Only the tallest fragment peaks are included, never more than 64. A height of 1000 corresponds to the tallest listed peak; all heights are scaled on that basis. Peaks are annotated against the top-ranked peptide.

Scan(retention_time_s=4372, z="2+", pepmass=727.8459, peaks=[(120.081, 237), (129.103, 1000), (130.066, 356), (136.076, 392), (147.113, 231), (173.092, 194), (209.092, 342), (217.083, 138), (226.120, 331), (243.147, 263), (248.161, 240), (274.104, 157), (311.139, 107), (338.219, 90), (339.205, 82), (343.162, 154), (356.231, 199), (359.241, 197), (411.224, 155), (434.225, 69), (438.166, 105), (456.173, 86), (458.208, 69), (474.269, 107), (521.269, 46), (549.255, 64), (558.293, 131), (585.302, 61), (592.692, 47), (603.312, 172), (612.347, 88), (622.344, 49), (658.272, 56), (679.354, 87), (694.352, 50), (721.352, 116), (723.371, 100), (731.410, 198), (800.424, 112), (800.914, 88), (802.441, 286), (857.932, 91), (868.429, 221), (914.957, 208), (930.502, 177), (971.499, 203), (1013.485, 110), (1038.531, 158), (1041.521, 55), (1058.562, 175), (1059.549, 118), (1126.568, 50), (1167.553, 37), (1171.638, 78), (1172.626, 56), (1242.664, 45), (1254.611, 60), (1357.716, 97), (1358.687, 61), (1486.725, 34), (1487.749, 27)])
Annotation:
147.113,y1
248.161,y2
411.224,y3
558.293,y4
721.352,y5
868.429,y6
1038.531,y8
1254.611,y10
129.103,y1-H2O
456.173,b5-H2O
173.092,a2
274.104,internal SEG
458.208,internal FYF
120.081,F immonium
136.076,Y immonium
Interpretation: EASEGIFYFYTK
Certainty: confident, 99%
Next best: none
PTMs: none | Formula: C70H95N13O21 | Calculated mass: 1453.6765 Da | Mass error: +0.5 ppm | Explained intensity: 38% | Bond coverage: 8 of 11 | Protein: Transmembrane emp24 domain-containing protein, putative (PF3D7_0422100, Q8IFP5) | Taxon: Plasmodium falciparum | Neutral mass: 1453.677 Da

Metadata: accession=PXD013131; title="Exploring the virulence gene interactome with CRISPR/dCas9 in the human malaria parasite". Taxonomy: Plasmodium falciparum 3D7. Experimental condition: strain: 3D7. Proteins were proteolysed with trypsin. Instrument: Q Exactive HF-X (fragmentation by HCD).